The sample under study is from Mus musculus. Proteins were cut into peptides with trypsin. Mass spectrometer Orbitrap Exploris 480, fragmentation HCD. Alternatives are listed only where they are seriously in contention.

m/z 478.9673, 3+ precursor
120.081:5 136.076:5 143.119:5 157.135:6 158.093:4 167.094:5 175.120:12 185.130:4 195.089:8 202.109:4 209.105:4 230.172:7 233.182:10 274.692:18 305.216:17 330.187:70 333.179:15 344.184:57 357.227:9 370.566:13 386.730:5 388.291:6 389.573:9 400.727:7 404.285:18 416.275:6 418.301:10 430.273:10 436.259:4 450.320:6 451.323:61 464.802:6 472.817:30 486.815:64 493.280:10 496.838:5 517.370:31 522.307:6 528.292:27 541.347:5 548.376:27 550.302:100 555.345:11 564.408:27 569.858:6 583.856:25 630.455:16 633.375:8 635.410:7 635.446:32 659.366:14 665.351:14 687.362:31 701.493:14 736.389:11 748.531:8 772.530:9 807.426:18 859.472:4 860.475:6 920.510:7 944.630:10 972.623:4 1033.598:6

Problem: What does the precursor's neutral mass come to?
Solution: 1433.880 Da; that is (m/z − 1.00728) times 3.

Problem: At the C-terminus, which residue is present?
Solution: K, lysine.

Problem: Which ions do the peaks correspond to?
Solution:
y1 +K(tmtpro): 451.323
y2 +L: 564.408
y3 +A: 635.446
y4 +L: 748.531
b1 +(tmtpro)-M: 436.259
b2 +G: 493.280
b3 +G: 550.302
b4 +H: 687.362
b4^2: 344.184
b5^2 +L: 400.727
a3: 522.307
a4: 659.366
tag ion: 305.216

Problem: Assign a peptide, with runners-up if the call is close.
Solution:
1) (tmtpro)-MGGHLALK(tmtpro), 99%

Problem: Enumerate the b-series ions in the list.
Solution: b1, b2, b3, b4 and b5.

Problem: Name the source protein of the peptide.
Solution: A-kinase anchor protein 9 (Akap9, Q70FJ1), residues 3633 to 3640.